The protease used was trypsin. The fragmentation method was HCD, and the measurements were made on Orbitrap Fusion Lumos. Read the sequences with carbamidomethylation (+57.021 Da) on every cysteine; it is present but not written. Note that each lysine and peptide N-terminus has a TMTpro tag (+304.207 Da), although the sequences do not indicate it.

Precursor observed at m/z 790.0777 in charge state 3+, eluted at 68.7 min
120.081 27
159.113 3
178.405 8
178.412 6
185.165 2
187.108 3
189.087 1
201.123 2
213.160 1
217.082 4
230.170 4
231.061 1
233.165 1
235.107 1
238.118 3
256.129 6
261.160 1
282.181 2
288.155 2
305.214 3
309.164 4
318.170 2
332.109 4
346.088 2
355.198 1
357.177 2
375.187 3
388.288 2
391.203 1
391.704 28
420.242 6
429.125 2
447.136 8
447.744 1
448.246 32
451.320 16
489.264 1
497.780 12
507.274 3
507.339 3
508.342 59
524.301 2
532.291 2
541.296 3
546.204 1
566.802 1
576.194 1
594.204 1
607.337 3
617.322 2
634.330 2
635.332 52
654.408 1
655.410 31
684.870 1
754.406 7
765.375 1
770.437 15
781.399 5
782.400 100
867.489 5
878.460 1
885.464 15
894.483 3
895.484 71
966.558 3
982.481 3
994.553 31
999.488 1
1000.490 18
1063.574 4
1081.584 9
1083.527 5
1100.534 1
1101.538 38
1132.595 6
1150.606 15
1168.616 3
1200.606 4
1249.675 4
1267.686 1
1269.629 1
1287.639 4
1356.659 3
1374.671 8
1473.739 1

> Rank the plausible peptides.
1. DSQFLVSSVTDDDFGK, high

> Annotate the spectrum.
y_1 (451.320); y_2 (508.342); y_3 (655.410); y_4 (770.437); y_5 (885.464); y_6 (1000.490); y_7 (1101.538); y_8 (1200.606); y_9 (1287.639); y_10 (1374.671); y_11 (1473.739); b_1 (420.242); b_2 (507.274); b_3 (635.332); b_4 (782.400); b_5 (895.484); b_6 (994.553); b_7 (1081.584); b_8 (1168.616); b_9 (1267.686); y_6-18 (982.481); y_7-18 (1083.527); y_9-18 (1269.629); y_10-18 (1356.659); b_2-18 (489.264); b_3-18 (617.322); b_4-17 (765.375); b_5-17 (878.460); b_7-18 (1063.574); b_8-18 (1150.606); b_9-18 (1249.675); a_3 (607.337); a_4 (754.406); a_5 (867.489); a_6 (966.558); internal-VS-28 (159.113); internal-LV-28 (185.165); internal-VS (187.108); internal-TD-28 (189.087); internal-VT (201.123); internal-LV (213.160); internal-TD (217.082); internal-DD (231.061); internal-FL-28 (233.165); internal-FL (261.160); internal-SVT (288.155); internal-TDD (332.109); internal-DDD (346.088); internal-SSVT (375.187); internal-TDDD (447.136); F immonium (120.081); tag ion (305.214)

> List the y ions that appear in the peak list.
y1, y2, y3, y4, y5, y6, y7, y8, y9, y10 and y11.

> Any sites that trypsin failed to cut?
The peptide contains none.